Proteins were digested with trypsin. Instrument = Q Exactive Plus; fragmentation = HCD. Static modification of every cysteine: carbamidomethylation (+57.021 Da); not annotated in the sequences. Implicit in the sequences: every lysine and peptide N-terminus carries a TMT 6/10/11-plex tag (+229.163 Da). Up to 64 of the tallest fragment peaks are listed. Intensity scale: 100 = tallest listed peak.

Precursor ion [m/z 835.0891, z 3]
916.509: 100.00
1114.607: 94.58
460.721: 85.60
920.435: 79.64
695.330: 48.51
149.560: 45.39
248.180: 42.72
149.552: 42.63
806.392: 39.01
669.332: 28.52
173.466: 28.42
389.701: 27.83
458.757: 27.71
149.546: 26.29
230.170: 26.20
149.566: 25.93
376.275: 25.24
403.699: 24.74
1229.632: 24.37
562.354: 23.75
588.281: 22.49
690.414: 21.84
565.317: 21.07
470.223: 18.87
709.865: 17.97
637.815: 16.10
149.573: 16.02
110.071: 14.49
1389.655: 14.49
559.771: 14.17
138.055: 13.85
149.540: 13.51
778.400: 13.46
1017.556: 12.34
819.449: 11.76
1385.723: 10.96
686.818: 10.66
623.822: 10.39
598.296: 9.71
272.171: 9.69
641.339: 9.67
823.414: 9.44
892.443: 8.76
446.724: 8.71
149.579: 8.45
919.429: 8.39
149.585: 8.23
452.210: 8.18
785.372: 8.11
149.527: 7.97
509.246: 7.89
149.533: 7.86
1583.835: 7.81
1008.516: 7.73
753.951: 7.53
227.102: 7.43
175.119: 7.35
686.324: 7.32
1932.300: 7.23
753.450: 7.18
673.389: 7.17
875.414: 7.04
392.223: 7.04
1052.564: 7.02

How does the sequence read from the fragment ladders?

The precursor appears at m/z 835.0891 with charge 3+; its neutral mass is 2502.245 Da.

y-ion ladder, read starting at the C-terminus, from H2O plus a proton (19.018):
y1 376.275: +357.257 = K(+229.16)
y2 562.354: +186.079 = W
y3 690.414: +128.060 = Q
y4 819.449: +129.035 = E
y5 916.509: +97.060 = P
y6 1017.556: +101.047 = T
y7 1114.607: +97.051 = P
y8 1229.632: +115.025 = D
y(n) 1385.723: +156.091 = a gap consistent with R, or G + V
y(n) 1583.835: +198.112 = a gap consistent with P + T
Subtract the last y ion from the whole peptide (MH+): 919.42 = a gap (residues unknown)

The b series is read from the N-terminus and starts from a proton (1.007):
b(n) 598.296: +597.289 = a gap (residues unknown)
b(n) 669.332: +71.036 = A
b(n) 806.392: +137.060 = H
b(n) 920.435: +114.043 = N
b(n) 1389.655: +469.220 = a gap (residues unknown)

These steps get as far as <597.289>AHN<198.112><156.091>DPTPEQWK, leaving the gaps open.

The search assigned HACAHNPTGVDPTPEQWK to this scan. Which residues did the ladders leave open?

- (tmt)-HAC(cam): calculated 597.290, observed 597.289
- PT: calculated 198.100, observed 198.112
- GV: calculated 156.090, observed 156.091
Whole peptide: calculated 2502.248 Da, measured 2502.245.

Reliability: 0.99
Fragment assignments:
m/z 110.071: immonium H
m/z 227.102: int PE
m/z 230.170: intact tag
m/z 376.275: y1
m/z 403.699: b5^2+
m/z 452.210: b6-NH3^2+
m/z 458.757: y5^2+
m/z 460.721: b6^2+
m/z 470.223: int PTGVD
m/z 509.246: b7^2+
m/z 559.771: b8^2+
m/z 562.354: y2
m/z 588.281: b9^2+
m/z 598.296: b3
m/z 637.815: b10^2+
m/z 641.339: a4
m/z 669.332: b4
m/z 673.389: y3-NH3
m/z 686.324: b11-H2O^2+
m/z 686.818: b11-NH3^2+
m/z 690.414: y3
m/z 695.330: b11^2+
m/z 778.400: a5
m/z 785.372: b13-H2O^2+
m/z 806.392: b5
m/z 819.449: y4
m/z 892.443: a6
m/z 916.509: y5
m/z 920.435: b6
m/z 1017.556: y6
m/z 1114.607: y7
m/z 1229.632: y8
m/z 1385.723: y10
m/z 1389.655: b11
m/z 1583.835: y12